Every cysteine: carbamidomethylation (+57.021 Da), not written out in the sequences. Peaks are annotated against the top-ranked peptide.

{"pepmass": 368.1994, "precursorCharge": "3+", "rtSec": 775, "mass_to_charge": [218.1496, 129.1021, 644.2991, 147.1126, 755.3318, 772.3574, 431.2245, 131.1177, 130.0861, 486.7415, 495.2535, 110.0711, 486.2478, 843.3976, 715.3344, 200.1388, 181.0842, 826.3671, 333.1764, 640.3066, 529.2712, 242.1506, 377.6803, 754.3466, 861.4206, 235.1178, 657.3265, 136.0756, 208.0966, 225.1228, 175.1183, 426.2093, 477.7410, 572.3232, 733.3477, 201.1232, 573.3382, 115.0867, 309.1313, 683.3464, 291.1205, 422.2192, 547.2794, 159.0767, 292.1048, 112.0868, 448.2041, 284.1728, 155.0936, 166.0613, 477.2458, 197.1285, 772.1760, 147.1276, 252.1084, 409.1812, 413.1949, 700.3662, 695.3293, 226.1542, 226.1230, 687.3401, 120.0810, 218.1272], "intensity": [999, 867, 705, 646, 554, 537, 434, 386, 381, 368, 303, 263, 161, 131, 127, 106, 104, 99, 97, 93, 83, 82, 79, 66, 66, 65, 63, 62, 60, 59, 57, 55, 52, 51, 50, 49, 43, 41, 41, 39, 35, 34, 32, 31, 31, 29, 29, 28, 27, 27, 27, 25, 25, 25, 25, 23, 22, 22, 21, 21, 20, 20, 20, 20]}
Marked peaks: y2 = 218.1496; y1-H2O = 129.1021; y1 = 147.1126; y8²⁺ = 431.2245; y1-NH3 = 130.0861; y9-NH3²⁺ = 486.7415; y9²⁺ = 495.2535; y9-H2O²⁺ = 486.2478; y2-H2O = 200.1388; y3 = 333.1764; b2 = 242.1506; b2-NH3 = 225.1228; y2-NH3 = 201.1232; y8-H2O²⁺ = 422.2192; internal-GT = 159.0767; imm. R-NH3 = 112.0868; y4 = 448.2041
Proposed peptide: LQGTRVDDAK [99%]
Modified residues: none | Chemical formula: C45H79N15O17 | Calculated mass: 1101.5778 Da | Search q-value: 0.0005 | Residues whose order the peaks leave open: G3-V6

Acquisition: The study's record names Homo sapiens and Mus musculus. Recorded for this sample: strain: C57BL/6; material: cerebellum; genotype: wild type; extract: whole tissue lysate (8 M urea); method: Orbitrap Exploris 480. The proteins underwent trypsin digestion. MS2 fragmentation method: HCD.